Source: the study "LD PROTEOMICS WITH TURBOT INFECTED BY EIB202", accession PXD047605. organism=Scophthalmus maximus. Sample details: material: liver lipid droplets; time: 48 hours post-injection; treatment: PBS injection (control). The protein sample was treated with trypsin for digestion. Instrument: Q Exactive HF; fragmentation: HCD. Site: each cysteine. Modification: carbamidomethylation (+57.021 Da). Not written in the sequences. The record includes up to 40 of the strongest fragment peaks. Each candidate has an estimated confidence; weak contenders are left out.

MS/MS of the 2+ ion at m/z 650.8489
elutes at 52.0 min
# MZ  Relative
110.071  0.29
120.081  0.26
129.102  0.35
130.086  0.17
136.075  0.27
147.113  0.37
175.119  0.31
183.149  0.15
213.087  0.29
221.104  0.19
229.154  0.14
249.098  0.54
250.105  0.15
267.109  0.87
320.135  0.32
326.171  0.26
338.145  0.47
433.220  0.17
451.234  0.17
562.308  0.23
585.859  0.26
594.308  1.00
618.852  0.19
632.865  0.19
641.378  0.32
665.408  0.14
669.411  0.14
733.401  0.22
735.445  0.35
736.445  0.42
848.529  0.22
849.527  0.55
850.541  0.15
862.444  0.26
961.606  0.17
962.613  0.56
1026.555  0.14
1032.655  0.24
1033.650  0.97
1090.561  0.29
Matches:
- LPDLEM[Oxidation]VVNVR: very high
Modifications: oxidation on M6; Molecular formula: C56H97N15O18S; Cleavages seen: 6 of 10; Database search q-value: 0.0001; Stretches of unproven order: M6-V10
Fragment annotation:
ion	m/z
y1	175.12
y6	733.40
y7	862.44
y9	1090.56
y10^2	594.31
b3	326.17
y9-CH4SO	1026.56
y10-CH4SO^2	562.31
a2	183.15
p-CH4SO^2	618.85
Likely co-fragmented peptide: EHALLAFTLGVK (2+, m/z 649.88): y1 147.11, b2 267.11, b3 338.15, y7 735.45, y8 848.53, y9 961.61